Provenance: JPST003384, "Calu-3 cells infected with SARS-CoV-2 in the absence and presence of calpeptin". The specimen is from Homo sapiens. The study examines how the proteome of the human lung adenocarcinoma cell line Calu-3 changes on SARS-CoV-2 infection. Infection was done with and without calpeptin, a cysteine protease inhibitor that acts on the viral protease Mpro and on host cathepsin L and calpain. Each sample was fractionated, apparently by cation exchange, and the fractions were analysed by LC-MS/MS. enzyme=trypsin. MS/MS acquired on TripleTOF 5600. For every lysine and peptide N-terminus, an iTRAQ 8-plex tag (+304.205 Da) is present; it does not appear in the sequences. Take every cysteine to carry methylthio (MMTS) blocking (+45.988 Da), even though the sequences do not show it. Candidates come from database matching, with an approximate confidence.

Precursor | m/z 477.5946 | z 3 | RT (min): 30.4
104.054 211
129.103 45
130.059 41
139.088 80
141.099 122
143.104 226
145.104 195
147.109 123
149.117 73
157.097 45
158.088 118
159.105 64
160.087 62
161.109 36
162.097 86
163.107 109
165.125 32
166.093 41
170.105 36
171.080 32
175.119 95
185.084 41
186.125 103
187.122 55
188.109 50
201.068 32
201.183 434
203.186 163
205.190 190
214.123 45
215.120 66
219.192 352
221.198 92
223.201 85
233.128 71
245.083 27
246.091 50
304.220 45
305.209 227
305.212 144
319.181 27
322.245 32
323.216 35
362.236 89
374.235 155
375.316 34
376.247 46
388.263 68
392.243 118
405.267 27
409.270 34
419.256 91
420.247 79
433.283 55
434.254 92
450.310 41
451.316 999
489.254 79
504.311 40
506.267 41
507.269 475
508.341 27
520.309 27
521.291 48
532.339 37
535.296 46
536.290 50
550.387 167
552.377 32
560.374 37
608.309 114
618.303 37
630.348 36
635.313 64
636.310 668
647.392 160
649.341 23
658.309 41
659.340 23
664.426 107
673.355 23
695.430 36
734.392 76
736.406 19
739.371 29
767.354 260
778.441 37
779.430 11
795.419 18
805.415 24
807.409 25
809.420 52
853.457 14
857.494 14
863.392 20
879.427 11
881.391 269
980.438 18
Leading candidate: SDEMNVK (prob. 0.99)
Calculated mass: 1429.7696 Da
Error: -5.4 ppm
Matched intensity: 38%
Cleavages seen: 6 of 6
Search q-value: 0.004
From protein: Myosin light polypeptide 6 (MYL6, P60660)
Protein positions: 57-63
Organism: Homo sapiens
Neutral mass: 1429.762 Da
Fragment assignments: 104.054 imm. M, 305.212 cleaved tag, 392.243 b1, 451.316 y1, 489.254 b2-H2O, 507.269 b2, 550.387 y2, 618.303 b3-H2O, 636.310 b3, 664.426 y3, 767.354 b4, 778.441 y4-NH3, 881.391 b5